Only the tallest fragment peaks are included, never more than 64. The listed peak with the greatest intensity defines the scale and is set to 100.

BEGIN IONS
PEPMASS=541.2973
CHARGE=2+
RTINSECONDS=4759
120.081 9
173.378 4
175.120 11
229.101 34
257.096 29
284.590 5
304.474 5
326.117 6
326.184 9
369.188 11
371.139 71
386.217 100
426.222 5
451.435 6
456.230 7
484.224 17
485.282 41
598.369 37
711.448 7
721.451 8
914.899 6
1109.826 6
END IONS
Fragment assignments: 386.22: y4 | 371.14: b3 | 485.28: y5 | 598.37: y6 | 229.10: a2 | 257.10: b2 | 484.22: b4 | 369.19: y4-NH3 | 175.12: y1 | 456.23: a4 | 711.45: y7
Ranking:
1. C[+39.9949]LNLLVPGGR - moderate
Neutral mass: 1080.580 Da

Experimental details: Recorded for this sample: material: cell pellet. Protein digestion was performed with trypsin. Acquisition instrument: Q Exactive.